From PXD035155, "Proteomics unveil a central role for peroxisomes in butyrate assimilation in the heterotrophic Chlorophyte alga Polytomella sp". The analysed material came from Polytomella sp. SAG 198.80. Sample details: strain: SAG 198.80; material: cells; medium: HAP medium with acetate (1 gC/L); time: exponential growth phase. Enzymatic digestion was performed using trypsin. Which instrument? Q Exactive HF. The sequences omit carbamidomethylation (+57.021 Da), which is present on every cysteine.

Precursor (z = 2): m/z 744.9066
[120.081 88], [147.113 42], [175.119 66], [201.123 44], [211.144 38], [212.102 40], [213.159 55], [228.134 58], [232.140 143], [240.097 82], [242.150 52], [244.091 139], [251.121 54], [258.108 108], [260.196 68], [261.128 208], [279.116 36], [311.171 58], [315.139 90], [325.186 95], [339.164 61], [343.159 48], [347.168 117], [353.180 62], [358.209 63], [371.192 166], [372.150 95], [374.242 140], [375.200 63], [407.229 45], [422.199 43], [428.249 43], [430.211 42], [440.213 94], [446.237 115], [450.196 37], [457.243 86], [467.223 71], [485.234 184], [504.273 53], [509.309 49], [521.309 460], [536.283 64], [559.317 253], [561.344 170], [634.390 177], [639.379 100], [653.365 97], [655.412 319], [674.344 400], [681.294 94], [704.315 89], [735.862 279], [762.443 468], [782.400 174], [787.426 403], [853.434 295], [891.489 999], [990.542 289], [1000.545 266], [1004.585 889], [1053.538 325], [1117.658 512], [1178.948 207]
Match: GGEQLLEQIFNLK (prob. 99%)
Mods: none; Monoisotopic mass: 1487.7984 Da; Error: +0.2 ppm; Share of listed intensity explained: 47%; Backbone bonds with an ion: 10 of 12; Neutral mass: 1487.799 Da
Annotation:
[120.081 88] F immonium, [147.113 42] y1, [175.119 66] ?, [201.123 44] ?, [211.144 38] ?, [212.102 40] ?, [213.159 55] ?, [228.134 58] int. NL, [232.140 143] ?, [240.097 82] int. EQ-H2O, [242.150 52] int. QL, [244.091 139] b3, [251.121 54] ?, [258.108 108] int. EQ, [260.196 68] y2, [261.128 208] ?, [279.116 36] ?, [311.171 58] ?, [315.139 90] ?, [325.186 95] ?, [339.164 61] ?, [343.159 48] ?, [347.168 117] ?, [353.180 62] int. EQL-H2O, [358.209 63] ?, [371.192 166] int. EQL, [372.150 95] b4, [374.242 140] y3, [375.200 63] int. IFN, [407.229 45] ?, [422.199 43] ?, [428.249 43] ?, [430.211 42] ?, [440.213 94] ?, [446.237 115] ?, [450.196 37] ?, [457.243 86] a5, [467.223 71] b5-H2O, [485.234 184] b5, [504.273 53] ?, [509.309 49] ?, [521.309 460] y4, [536.283 64] ?, [559.317 253] ?, [561.344 170] ?, [634.390 177] y5, [639.379 100] ?, [653.365 97] ?, [655.412 319] ?, [674.344 400] ?, [681.294 94] ?, [704.315 89] ?, [735.862 279] ?, [762.443 468] y6, [782.400 174] ?, [787.426 403] ?, [853.434 295] ?, [891.489 999] y7, [990.542 289] ?, [1000.545 266] ?, [1004.585 889] y8, [1053.538 325] ?, [1117.658 512] y9, [1178.948 207] ?